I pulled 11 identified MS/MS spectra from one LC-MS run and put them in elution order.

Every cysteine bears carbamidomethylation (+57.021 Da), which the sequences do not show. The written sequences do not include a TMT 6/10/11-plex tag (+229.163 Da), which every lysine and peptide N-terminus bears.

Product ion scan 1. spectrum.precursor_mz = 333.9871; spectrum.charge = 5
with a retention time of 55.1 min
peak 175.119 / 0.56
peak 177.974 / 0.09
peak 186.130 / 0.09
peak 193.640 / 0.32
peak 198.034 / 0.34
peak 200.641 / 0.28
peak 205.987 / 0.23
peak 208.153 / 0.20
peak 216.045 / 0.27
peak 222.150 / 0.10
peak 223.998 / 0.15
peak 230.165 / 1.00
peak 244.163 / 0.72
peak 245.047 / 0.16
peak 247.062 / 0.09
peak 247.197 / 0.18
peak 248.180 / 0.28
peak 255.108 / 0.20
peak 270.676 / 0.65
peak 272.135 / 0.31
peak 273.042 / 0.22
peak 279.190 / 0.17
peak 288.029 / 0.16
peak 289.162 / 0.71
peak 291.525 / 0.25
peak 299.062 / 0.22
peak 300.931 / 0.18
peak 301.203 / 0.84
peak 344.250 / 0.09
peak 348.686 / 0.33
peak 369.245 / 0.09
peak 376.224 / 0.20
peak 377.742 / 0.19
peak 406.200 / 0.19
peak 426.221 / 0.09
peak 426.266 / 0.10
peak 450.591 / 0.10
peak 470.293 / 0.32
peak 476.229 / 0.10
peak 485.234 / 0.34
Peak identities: {"y1": 175.119, "y2": 289.162, "y3": 426.221, "y5++": 348.686, "y6++": 406.200, "y8++": 485.234, "b1++": 193.640, "b2++": 244.163, "b5++": 377.742, "b8+++": 376.224, "y2-NH3": 272.135, "y8-H2O++": 476.229, "b2-NH3": 470.293}
Putative peptide: RTPIGTDRNHNR
Probability: 99%

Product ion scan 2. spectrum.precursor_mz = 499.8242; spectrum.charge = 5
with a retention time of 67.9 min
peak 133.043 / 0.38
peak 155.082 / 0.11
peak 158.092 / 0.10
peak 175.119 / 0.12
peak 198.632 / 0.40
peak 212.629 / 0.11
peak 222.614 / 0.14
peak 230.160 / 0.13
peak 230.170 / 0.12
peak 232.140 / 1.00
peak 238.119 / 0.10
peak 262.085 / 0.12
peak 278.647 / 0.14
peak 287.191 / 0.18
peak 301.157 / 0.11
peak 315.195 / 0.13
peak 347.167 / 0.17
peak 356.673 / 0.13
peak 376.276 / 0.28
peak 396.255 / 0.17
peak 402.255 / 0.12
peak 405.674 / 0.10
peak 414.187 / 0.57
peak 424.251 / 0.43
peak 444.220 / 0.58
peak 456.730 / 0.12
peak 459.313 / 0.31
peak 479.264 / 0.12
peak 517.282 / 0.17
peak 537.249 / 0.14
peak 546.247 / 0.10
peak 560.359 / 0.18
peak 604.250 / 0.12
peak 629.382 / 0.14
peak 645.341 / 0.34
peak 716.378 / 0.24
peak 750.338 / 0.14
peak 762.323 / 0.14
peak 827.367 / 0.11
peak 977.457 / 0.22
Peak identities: {"y1": 175.119, "y2": 232.140, "y3": 347.167, "y4": 444.220, "y4++": 222.614, "y5": 604.250, "y7": 762.323, "b1": 287.191, "b2": 424.251, "b2++": 212.629, "b4++": 356.673, "b5": 827.367, "b5++": 414.187, "b10++": 750.338, "b11+++": 546.247, "y1-NH3": 158.092, "b5-NH3++": 405.674, "a2": 396.255, "internal PG": 155.082, "internal TC": 262.085, "C(cam) immonium": 133.043, "tag ion": 230.170}
Putative peptide: GHCQDINECRHPGTCPDGR
Probability: 99%

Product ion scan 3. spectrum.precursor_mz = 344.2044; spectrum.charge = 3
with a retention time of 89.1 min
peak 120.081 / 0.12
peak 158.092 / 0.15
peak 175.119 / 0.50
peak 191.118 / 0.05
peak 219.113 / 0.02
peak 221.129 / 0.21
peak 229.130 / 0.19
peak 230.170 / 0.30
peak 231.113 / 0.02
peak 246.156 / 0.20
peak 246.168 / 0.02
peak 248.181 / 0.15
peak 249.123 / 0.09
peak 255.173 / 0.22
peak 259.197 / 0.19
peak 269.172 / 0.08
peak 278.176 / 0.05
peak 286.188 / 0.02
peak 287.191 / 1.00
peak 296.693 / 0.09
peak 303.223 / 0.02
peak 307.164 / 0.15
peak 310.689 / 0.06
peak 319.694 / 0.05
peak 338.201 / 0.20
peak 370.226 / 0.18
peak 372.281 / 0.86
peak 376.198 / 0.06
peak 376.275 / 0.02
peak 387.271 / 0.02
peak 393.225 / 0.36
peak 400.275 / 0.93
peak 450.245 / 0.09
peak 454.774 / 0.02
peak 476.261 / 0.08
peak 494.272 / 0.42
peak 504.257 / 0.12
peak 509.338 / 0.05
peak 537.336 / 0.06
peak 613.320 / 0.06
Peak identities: {"y1": 175.119, "y2": 246.156, "y3": 393.225, "y4": 494.272, "b1": 287.191, "b2": 400.275, "b3": 537.336, "b3++": 269.172, "b4++": 319.694, "y1-NH3": 158.092, "y2-NH3": 229.130, "y3-NH3": 376.198, "y4-H2O": 476.261, "y5-H2O": 613.320, "y5-H2O++": 307.164, "b4-H2O++": 310.689, "a1": 259.197, "a2": 372.281, "a3": 509.338, "precursor-H2O+++": 338.201, "internal FA-CO": 191.118, "internal FA": 219.113, "internal TF-CO": 221.129, "internal TF-H2O": 231.113, "internal TF": 249.123, "F immonium": 120.081, "tag ion": 230.170}
Putative peptide: GLHTFAR
Probability: 99%

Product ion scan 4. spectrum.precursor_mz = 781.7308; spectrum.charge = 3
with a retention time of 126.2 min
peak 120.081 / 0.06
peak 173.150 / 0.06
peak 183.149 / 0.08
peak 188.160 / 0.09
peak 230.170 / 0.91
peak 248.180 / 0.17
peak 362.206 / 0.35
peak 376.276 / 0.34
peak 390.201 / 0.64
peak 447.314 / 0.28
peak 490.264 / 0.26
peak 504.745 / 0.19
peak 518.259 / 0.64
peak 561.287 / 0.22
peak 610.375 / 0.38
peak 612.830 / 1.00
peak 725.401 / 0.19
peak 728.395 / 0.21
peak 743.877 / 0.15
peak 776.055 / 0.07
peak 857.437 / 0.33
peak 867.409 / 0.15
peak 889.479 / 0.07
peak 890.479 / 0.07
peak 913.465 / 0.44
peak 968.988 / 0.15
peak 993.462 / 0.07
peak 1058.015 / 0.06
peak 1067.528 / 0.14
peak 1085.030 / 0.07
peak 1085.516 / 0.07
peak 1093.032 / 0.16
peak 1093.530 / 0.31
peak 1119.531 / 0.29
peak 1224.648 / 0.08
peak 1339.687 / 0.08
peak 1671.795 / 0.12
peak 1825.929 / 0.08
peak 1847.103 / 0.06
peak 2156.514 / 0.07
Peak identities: {"y1": 376.276, "y2": 447.314, "y3": 610.375, "y4": 725.401, "y9": 1224.648, "y9++": 612.830, "y10": 1339.687, "y11++": 743.877, "y14": 1825.929, "y14++": 913.465, "b1": 390.201, "b2": 518.259, "b4": 728.395, "b5": 857.437, "b7": 1119.531, "b13++": 867.409, "y15-NH3++": 968.988, "a1": 362.206, "a2": 490.264, "precursor-NH3+++": 776.055, "F immonium": 120.081, "tag ion": 230.170}
Putative peptide: CQPIEFDATGNRDYAK
Probability: 99%

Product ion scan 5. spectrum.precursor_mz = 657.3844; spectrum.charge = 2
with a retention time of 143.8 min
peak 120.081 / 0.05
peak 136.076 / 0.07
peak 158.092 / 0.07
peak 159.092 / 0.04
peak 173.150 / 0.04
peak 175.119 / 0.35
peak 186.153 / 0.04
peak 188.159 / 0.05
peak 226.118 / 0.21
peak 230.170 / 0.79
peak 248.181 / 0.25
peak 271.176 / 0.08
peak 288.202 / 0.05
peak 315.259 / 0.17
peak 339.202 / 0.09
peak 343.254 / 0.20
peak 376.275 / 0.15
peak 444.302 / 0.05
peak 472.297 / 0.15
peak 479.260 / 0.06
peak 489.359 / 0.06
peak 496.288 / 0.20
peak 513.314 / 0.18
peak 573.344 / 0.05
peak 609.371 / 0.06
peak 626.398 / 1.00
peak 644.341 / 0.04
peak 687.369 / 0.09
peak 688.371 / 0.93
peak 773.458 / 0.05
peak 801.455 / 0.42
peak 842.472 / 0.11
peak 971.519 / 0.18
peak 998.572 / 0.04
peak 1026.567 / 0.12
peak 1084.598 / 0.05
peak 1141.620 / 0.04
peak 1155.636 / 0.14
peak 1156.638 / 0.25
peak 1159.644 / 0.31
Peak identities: {"y1": 175.119, "y2": 288.202, "y4": 513.314, "y5": 626.398, "y7": 842.472, "y8": 971.519, "b1": 343.254, "b2": 472.297, "b3": 573.344, "b4": 688.371, "b5": 801.455, "b7": 1026.567, "y1-NH3": 158.092, "y2-NH3": 271.176, "y4-NH3": 496.288, "y5-NH3": 609.371, "a1": 315.259, "a2": 444.302, "a5": 773.458, "a7": 998.572, "internal PQ": 226.118, "internal LPQ": 339.202, "tag ion": 230.170}
Putative peptide: IETDLPQIR
Probability: 99%

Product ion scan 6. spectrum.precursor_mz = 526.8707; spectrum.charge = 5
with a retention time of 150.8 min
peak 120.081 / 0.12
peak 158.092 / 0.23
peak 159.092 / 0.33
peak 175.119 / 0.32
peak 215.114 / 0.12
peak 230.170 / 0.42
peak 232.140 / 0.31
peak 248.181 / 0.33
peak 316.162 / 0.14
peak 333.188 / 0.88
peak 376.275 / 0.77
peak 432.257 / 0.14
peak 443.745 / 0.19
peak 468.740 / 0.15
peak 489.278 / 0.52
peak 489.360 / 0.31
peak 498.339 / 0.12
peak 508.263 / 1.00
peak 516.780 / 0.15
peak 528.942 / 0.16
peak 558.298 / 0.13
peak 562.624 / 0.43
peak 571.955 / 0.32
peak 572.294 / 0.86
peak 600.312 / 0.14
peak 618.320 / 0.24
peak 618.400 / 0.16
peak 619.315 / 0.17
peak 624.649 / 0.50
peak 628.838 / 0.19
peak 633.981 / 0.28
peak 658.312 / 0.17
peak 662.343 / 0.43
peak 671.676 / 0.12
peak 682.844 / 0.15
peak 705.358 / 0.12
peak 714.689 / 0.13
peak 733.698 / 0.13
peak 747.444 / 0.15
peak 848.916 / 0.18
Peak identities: {"y1": 175.119, "y2": 232.140, "y3": 333.188, "y4": 432.257, "y5": 489.278, "y6": 618.320, "b2": 508.263, "b8++": 658.312, "b10+++": 528.942, "b11+++": 571.955, "b12+++": 633.981, "b13+++": 671.676, "b14+++": 714.689, "b15+++": 733.698, "y1-NH3": 158.092, "y2-NH3": 215.114, "y3-NH3": 316.162, "y6-H2O": 600.312, "b11-NH3++": 848.916, "W immonium": 159.092, "tag ion": 230.170}
Putative peptide: YDHQREQELREWIEGVTGR
Probability: 99%

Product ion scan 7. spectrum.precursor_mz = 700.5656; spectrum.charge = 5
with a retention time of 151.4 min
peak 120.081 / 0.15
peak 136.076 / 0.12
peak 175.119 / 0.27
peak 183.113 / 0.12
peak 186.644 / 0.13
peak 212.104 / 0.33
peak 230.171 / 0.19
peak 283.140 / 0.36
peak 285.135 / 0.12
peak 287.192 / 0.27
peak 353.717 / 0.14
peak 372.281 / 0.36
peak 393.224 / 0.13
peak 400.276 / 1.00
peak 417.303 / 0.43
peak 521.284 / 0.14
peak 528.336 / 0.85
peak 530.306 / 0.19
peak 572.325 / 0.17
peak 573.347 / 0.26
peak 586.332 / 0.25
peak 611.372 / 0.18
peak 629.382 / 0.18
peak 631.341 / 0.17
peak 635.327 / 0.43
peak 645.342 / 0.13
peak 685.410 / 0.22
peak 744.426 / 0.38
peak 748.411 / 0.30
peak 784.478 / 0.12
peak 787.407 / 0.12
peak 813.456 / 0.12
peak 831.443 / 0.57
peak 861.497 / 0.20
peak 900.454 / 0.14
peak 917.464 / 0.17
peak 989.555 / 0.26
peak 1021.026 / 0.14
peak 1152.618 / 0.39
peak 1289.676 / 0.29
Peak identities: {"y1": 175.119, "y3": 393.224, "y4": 521.284, "y5": 635.327, "y6": 748.411, "y7": 861.497, "y8": 989.555, "y9": 1152.618, "y10": 1289.676, "y10++": 645.342, "y12++": 787.407, "y14++": 900.454, "y17++": 1021.026, "b1": 287.192, "b2": 400.276, "b3": 528.336, "b4": 629.382, "b6": 831.443, "b4-H2O": 611.372, "a2": 372.281, "internal PN": 212.104, "internal PNA": 283.140, "internal HF": 285.135, "F immonium": 120.081, "Y immonium": 136.076, "tag ion": 230.171}
Putative peptide: GIQTSDPNAVVM(ox)GLAPEHFHYQILNQAFR
Probability: 90%

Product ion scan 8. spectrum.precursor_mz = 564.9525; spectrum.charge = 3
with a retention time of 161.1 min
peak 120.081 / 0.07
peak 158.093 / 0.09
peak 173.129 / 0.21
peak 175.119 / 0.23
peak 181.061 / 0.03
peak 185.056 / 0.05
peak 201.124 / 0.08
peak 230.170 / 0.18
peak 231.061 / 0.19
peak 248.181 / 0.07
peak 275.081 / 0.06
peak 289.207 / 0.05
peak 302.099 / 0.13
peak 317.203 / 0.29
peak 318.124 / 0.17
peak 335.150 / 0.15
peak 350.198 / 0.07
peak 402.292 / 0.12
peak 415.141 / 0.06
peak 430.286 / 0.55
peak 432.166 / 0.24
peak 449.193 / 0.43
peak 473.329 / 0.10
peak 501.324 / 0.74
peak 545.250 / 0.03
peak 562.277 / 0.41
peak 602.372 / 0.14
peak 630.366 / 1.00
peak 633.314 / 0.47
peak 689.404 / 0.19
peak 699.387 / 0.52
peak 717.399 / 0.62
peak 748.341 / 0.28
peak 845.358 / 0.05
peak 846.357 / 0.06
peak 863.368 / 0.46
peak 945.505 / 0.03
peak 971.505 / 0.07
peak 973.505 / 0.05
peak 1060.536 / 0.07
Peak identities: {"y1": 175.119, "y2": 335.150, "y3": 449.193, "y4": 562.277, "y5": 633.314, "y6": 748.341, "y7": 863.368, "b1": 317.203, "b2": 430.286, "b3": 501.324, "b4": 630.366, "b5": 717.399, "b7": 945.505, "b8": 1060.536, "y1-NH3": 158.093, "y2-NH3": 318.124, "y3-NH3": 432.166, "y4-NH3": 545.250, "y7-H2O": 845.358, "b5-H2O": 699.387, "a1": 289.207, "a2": 402.292, "a3": 473.329, "a4": 602.372, "a5": 689.404, "internal SI-CO": 173.129, "internal SI": 201.124, "internal DD": 231.061, "internal NC": 275.081, "internal DDA": 302.099, "tag ion": 230.170, "y7-H2O M+1": 846.357}
Putative peptide: SLAESIDDALNCR
Probability: 99%

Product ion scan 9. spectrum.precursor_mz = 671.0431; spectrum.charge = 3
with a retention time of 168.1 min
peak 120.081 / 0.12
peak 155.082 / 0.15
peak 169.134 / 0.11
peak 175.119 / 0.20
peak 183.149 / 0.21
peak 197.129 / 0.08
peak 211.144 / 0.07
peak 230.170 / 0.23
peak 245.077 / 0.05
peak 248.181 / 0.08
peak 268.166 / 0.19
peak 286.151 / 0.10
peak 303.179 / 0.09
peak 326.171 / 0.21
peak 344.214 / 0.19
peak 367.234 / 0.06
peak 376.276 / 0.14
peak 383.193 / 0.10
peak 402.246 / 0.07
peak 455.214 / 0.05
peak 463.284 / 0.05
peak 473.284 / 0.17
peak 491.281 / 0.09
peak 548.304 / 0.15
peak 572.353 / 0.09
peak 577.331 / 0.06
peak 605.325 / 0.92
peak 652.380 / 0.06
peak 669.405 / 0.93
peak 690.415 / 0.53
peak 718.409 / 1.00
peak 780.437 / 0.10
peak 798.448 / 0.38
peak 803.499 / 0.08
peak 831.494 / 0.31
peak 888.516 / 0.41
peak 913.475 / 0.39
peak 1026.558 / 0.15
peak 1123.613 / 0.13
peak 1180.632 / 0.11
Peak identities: {"y1": 175.119, "y2": 303.179, "y3": 402.246, "y4": 473.284, "y5": 572.353, "y6": 669.405, "y7": 798.448, "y8": 913.475, "y9": 1026.558, "y10": 1123.613, "y11": 1180.632, "b1": 344.214, "b2": 491.281, "b3": 548.304, "b4": 605.325, "b5": 718.409, "b6": 831.494, "b7": 888.516, "y2-NH3": 286.151, "y6-NH3": 652.380, "y7-H2O": 780.437, "a2": 463.284, "a4": 577.331, "a5": 690.415, "a6": 803.499, "internal GP": 155.082, "internal PV-CO": 169.134, "internal PL-CO": 183.149, "internal PV": 197.129, "internal PL": 211.144, "internal DE": 245.077, "internal LGP": 268.166, "internal PLD": 326.171, "internal PVAV": 367.234, "internal GPLD": 383.193, "internal PLDE": 455.214, "F immonium": 120.081, "tag ion": 230.170}
Putative peptide: NFGGLLGPLDEPVAVQR
Probability: 99%

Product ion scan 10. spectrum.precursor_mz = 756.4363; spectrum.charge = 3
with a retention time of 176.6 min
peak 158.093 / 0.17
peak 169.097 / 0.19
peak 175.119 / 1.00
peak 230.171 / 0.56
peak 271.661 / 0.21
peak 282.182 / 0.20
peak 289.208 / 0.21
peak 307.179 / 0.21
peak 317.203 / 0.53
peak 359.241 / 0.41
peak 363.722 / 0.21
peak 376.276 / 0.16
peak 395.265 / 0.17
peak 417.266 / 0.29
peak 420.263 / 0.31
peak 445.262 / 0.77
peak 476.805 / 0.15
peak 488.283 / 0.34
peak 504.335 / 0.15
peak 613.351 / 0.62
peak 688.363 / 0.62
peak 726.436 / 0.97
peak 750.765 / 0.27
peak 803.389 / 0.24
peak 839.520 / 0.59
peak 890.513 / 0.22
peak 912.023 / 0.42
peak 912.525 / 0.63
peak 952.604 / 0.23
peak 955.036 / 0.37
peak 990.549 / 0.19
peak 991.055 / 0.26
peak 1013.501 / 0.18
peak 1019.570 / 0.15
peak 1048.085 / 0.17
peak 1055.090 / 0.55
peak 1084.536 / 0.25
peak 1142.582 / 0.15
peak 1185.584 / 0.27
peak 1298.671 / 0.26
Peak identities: {"y1": 175.119, "y3": 359.241, "y4": 488.283, "y6": 688.363, "y7": 803.389, "y17++": 912.023, "b1": 317.203, "b2": 445.262, "b4": 613.351, "b5": 726.436, "b6": 839.520, "b7": 952.604, "b15++": 890.513, "b16++": 955.036, "b17++": 990.549, "y1-NH3": 158.093, "y9-NH3": 1013.501, "y10-NH3": 1084.536, "y11-NH3": 1185.584, "y12-NH3": 1298.671, "a1": 289.208, "a2": 417.266, "precursor-NH3+++": 750.765, "internal PA": 169.097, "internal PAI": 282.182, "internal PAIL": 395.265, "tag ion": 230.171, "y17++ M+1": 912.525, "b17++ M+1": 991.055}
Putative peptide: SQPAILLLTAARDAEEALR
Probability: 99%

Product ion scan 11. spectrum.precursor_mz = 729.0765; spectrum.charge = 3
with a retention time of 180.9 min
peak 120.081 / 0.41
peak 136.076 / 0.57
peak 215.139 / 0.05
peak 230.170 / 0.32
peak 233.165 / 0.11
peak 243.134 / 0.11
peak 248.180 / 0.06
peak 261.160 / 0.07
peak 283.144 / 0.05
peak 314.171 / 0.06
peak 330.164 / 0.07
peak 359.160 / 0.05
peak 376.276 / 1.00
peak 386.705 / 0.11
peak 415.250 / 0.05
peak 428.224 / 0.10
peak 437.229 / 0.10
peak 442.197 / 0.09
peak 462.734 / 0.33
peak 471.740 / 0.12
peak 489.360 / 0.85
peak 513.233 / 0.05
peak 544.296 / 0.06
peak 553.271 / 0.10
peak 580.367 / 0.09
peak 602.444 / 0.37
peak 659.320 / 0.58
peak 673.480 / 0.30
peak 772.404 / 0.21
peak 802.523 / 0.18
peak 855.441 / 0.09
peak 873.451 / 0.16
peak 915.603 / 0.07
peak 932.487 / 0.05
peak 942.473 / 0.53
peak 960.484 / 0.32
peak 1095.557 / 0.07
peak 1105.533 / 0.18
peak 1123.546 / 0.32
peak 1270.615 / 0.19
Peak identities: {"y1": 376.276, "y2": 489.360, "y3": 602.444, "y4": 673.480, "y5": 802.523, "y6": 915.603, "b2": 415.250, "b3": 544.296, "b4": 659.320, "b5": 772.404, "b6": 873.451, "b7": 960.484, "b8": 1123.546, "b9": 1270.615, "b6-H2O": 855.441, "b7-H2O": 942.473, "b8-H2O": 1105.533, "a7": 932.487, "a8": 1095.557, "internal LT": 215.139, "internal FL-CO": 233.165, "internal LE": 243.134, "internal FL": 261.160, "internal LEA": 314.171, "internal DLT": 330.164, "F immonium": 120.081, "Y immonium": 136.076, "tag ion": 230.170}
Putative peptide: GQEDLTSYFLEALLK
Probability: 99%

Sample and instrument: Derived from Homo sapiens. Sample conditions: material: lung tissue; clinical group: never-smoker lung adenocarcinoma without EGFR or ALK alteration; extract: tryptic peptides, high-pH reversed-phase fraction, global proteome; fraction: 9. Protease used: trypsin. The mass spectrometer used was Q Exactive, with HCD as the fragmentation method.